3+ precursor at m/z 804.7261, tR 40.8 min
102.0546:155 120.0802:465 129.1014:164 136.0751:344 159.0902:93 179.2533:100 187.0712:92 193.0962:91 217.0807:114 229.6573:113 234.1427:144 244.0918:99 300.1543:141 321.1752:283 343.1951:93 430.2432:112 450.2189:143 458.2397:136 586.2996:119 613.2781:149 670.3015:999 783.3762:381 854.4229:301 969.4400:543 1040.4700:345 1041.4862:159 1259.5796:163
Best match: GMLGVQGGEITSELADALGYESSK
Confidence in the match: near certain
Runners-up: none close
Molecular formula: C102H166N26O39S; Theoretical neutral mass: 2411.1526 Da; Intensity explained: 82%; Protein match: peptidase Do (VC_0566, Q9KUF5); Protein positions: 268-291; Taxon: Vibrio cholerae; Precursor neutral mass: 2411.156 Da; Residues the ladder does not order: G1-V5, G7-E13, S23-K24
Peaks accounted for:
- y6, 670.3015
- y9, 969.4400
- y7, 783.3762
- y10, 1040.4700
- immonium Y, 136.0751
- y8, 854.4229
- y3, 321.1752
- y1-H2O, 129.1014
- b13, 1259.5796
- immonium E, 102.0546
- y5, 613.2781
- y2, 234.1427
- y4, 450.2189
- internal-GEI, 300.1543
- b5, 458.2397
- b6, 586.2996
- internal-SE, 217.0807
- a5, 430.2432
- internal-GGE, 244.0918
- internal-GE, 187.0712

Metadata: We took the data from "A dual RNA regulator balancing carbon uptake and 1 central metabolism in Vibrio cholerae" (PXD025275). Sample from Vibrio cholerae O1 biovar El Tor str. N16961. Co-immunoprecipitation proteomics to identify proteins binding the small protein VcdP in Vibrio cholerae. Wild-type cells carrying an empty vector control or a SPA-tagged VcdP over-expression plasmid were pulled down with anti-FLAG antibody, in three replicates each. Anti-FLAG co-immunoprecipitation from mid-log LB cultures; SP3 cleanup, reduction, alkylation, trypsin digestion; nanoLC on Acclaim PepMap C18 (50 cm) coupled to Q Exactive Plus; Proteome Discoverer SequestHT search. Conditions of this sample: material: cell lysate immunoprecipitate; genotype: wild type with SPA-tagged vcdP over-expression plasmid; treatment: anti-FLAG pull-down; medium: LB; time: mid-log phase. Digestion protease: trypsin. The mass spectrometer used was Q Exactive Plus, with HCD as the fragmentation method.